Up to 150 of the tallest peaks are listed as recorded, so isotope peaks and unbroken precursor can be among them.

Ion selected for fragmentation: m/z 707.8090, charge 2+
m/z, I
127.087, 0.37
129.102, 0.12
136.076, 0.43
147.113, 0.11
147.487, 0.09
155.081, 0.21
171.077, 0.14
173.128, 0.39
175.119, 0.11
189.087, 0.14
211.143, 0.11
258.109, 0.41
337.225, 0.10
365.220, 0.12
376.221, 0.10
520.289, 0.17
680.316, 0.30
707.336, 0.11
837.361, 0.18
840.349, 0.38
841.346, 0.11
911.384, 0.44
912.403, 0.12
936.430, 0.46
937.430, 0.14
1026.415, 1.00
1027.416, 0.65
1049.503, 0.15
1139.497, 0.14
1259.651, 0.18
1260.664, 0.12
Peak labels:
* 175.119 = y(1) +R
* 520.289 = y(4) +PTF
* 680.316 = y(5) +C[Carbamidomethyl]
* 840.349 = y(6) +C[Carbamidomethyl]
* 911.384 = y(7) +A
* 1026.415 = y(8) +D
* 1139.497 = y(9) +I
* 189.087 = b(2) +TS
* 171.077 = b(2)-H2O
* 258.109 = b(3)-H2O
* 841.346 = y(6) iso1
* 1027.416 = y(8) iso1
Top hit: TSSIDAC[Carbamidomethyl]C[Carbamidomethyl]PTFR
Conf.: 99%
PTMs: carbamidomethylation on C7 and carbamidomethylation on C8
Chemical formula: C57H91N17O21S2
Bond coverage: 8 of 11
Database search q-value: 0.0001
Protein: Bifunctional inhibitor/plant lipid transfer protein/seed storage helical domain-containing protein (LOC101252396, A0A3Q7GM89)
Protein positions: 155-166
Taxon: Solanum lycopersicum
Residues the ladder does not order: T1-S2, P9-F11

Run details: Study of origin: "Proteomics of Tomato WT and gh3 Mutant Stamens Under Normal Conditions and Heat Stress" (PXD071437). The sample was prepared from Solanum lycopersicum. Sample details: strain: Micro-Tom; material: stamens from 10 mm floral buds. The protease here was trypsin. For these measurements the instrument was Q Exactive.